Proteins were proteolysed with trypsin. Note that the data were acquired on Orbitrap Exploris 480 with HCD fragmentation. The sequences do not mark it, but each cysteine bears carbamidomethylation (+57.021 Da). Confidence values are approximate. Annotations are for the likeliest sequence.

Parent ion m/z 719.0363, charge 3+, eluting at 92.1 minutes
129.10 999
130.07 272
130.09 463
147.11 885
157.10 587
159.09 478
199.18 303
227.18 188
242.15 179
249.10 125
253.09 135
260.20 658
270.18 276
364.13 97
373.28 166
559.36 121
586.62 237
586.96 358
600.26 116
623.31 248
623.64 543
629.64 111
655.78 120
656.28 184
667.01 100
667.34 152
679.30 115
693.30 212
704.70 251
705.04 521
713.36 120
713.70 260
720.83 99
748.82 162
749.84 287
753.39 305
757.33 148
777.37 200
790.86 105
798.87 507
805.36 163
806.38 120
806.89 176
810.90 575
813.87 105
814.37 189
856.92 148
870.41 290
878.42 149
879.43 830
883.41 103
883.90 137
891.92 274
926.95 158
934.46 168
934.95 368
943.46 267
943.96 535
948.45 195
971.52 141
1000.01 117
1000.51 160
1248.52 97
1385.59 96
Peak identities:
147.11 y1
260.20 y2
373.28 y3
559.36 y4
971.52 y8
753.39 y12++
810.90 y13++
879.43 y14++
586.62 y14+++
943.46 y15++
1000.01 y16++
667.01 y16+++
157.10 b1
270.18 b2
798.87 b13++
891.92 b14++
948.45 b15++
130.09 y1-NH3
934.46 y15-H2O++
934.95 y15-NH3++
129.10 a1
713.36 precursor-NH3+++
199.18 int. LL-CO
227.18 int. LL
242.15 int. IQ
253.09 int. HD
159.09 imm(W)
586.96 y14+++ isotope
667.34 y16+++ isotope
713.70 precursor-NH3+++ isotope
943.96 y15++ isotope
1000.51 y16++ isotope
Candidate sequences:
- (+43.01)-LIQHDYSQRPDAEWLLK	90%
Modifications: carbamylation on the N-terminus | Theoretical neutral mass: 2154.0858 Da | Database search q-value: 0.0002 | Residues the ladder does not order: Y6-R9, P10-E13